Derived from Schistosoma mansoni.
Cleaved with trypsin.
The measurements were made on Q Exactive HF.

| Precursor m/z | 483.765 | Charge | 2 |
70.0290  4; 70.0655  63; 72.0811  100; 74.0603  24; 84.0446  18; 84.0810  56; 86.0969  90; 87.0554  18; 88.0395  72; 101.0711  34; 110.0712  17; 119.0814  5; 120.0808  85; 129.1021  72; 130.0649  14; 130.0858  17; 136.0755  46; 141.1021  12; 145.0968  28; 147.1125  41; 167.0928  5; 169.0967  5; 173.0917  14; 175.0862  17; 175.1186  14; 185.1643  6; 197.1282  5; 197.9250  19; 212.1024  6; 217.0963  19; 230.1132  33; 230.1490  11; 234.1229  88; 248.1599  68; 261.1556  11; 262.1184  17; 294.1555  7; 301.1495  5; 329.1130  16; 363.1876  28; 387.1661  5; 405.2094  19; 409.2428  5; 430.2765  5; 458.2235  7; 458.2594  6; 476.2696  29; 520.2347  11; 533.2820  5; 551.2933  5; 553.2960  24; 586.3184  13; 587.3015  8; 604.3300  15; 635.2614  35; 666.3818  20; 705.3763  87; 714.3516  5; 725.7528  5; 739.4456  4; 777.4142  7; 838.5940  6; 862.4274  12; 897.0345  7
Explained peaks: 72.0811 -> imm V; 86.0969 -> imm L/I; 129.1021 -> y(1)-H2O; 84.0810 -> imm K-NH3; 136.0755 -> imm Y; 147.1125 -> y(1); 101.0711 -> imm Q; 145.0968 -> a(2); 553.2960 -> y(5); 74.0603 -> a(1); 666.3818 -> y(6); 84.0446 -> imm Q-NH3; 130.0858 -> y(1)-NH3; 173.0917 -> b(2); 777.4142 -> y(7)-NH3; 301.1495 -> b(3); 409.2428 -> y(3)
Likeliest peptide: TAQLGSYVK [almost certain]
Modified residues: none | Calculated mass: 965.5182 Da | Intensity explained: 39% | Bonds covered: 5 of 8 | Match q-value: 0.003 | Organism: Schistosoma mansoni | Order not shown by the fragments: T1-A2, G5-S6, Y7-V8
Another precursor seems to contribute: GVHGLSYVDDGSGGK, charge 3, m/z 483.23; its peaks: 261.1556 -> y(3); 294.1555 -> b(3); 405.2094 -> y(5); 520.2347 -> y(6); 551.2933 -> b(6); 635.2614 -> y(7); 714.3516 -> b(7)